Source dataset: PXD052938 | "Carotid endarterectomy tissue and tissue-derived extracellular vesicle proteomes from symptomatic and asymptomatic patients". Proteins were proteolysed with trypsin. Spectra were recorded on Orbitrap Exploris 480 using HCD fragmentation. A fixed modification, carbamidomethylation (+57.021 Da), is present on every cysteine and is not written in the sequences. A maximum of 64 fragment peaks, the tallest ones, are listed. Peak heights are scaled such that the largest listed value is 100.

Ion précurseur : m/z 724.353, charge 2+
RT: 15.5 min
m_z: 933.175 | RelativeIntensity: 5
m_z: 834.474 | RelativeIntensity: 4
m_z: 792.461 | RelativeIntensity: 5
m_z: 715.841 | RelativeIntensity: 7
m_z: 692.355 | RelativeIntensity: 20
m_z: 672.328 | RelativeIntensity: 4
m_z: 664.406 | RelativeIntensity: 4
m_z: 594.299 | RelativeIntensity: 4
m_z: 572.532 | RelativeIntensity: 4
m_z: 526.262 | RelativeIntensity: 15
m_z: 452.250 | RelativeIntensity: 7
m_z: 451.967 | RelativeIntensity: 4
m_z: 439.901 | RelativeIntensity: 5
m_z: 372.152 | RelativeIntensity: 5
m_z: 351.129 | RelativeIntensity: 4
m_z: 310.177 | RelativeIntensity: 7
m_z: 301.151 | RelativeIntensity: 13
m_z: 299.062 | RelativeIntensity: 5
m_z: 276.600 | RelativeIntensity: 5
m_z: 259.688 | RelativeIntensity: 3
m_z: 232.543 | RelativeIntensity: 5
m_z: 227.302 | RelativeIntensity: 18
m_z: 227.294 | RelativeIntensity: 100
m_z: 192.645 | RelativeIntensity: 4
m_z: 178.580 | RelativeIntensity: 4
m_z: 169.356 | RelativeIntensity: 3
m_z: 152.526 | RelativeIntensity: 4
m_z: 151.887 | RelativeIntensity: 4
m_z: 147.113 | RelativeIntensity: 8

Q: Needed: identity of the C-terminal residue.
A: K (lysine).

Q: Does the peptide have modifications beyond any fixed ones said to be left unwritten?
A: Affirmative: oxidation on M4.

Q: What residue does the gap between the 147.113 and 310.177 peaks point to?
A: The difference is 163.064, which corresponds to tyrosine (Y), residue mass 163.063.

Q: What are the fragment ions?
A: 147.113 y1, 310.177 y2, 452.250 y4, 664.406 y6, 792.461 y7, 372.152 b3, 594.299 y10-NH3 2+, 692.355 prec-CH4SO 2+, 715.841 prec-NH3 2+

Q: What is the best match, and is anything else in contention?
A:
#1 NEQM(+15.99)HQLVAAYK (confident)

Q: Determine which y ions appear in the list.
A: y1, y2, y4, y6 and y7.

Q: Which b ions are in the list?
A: b3.

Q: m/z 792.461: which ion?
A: m/z 792.461: y7, the last 7 residues (QLVAAYK), charge 1+.